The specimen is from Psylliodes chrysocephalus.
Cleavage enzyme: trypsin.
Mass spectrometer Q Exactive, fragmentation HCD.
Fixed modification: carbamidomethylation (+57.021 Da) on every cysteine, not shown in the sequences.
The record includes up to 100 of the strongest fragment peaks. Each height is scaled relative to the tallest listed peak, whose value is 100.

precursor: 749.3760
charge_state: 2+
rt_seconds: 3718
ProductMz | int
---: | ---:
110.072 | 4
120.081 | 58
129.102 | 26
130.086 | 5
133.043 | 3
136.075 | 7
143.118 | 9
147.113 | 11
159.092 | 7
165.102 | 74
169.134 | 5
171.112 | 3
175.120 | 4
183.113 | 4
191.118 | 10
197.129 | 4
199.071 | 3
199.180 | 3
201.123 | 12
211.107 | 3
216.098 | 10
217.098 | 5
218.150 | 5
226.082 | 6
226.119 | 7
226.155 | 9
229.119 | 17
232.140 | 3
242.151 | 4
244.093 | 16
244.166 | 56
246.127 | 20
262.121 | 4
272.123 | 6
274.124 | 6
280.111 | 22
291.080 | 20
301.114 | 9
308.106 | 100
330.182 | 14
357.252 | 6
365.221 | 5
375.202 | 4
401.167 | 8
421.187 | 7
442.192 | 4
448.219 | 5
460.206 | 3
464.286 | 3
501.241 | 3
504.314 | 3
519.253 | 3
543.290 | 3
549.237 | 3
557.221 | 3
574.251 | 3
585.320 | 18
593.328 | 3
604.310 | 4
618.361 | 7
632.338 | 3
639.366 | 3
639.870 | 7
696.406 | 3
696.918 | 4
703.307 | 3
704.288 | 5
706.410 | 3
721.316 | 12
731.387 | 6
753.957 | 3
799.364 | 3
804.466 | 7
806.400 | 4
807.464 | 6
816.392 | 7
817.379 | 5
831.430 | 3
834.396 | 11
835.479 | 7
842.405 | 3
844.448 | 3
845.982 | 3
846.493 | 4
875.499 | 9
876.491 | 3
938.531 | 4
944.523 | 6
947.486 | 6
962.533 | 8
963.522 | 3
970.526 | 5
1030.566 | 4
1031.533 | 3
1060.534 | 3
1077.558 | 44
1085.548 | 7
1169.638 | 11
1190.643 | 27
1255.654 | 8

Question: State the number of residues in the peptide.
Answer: 13 residues in total.

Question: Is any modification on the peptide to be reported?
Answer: Yes. Modification entry: deamidation on N4.

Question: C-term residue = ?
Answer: The residue is lysine (K).

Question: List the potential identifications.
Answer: FCIN[Deamidated]SASVNFIPK
Confidence: very strong, 99%

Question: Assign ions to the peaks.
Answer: Imm-F = 120.08 | y1-H2O = 129.10 | y1-NH3 = 130.09 | Imm-C(cam) = 133.04 | y1 = 147.11 | y2-H2O = 226.16 | y2 = 244.17 | a2 = 280.11 | b2 = 308.11 | y3 = 357.25 | int(NFI) = 375.20 | b3 = 421.19 | int(SVNF) = 448.22 | y4 = 504.31 | y5 = 618.36 | y7 = 804.47 | y8 = 875.50 | y9-H2O = 944.52 | y9 = 962.53 | y10-NH3 = 1060.53 | y10 = 1077.56 | y11 = 1190.64

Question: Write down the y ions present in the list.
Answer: y1, y2, y3, y4, y5, y7, y8, y9, y10 and y11.

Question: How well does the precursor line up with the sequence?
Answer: The computed m/z is 749.3740; the error is therefore +2.7 ppm.

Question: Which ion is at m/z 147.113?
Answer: m/z 147.113 represents y1, namely the last residue (K), charge 1+.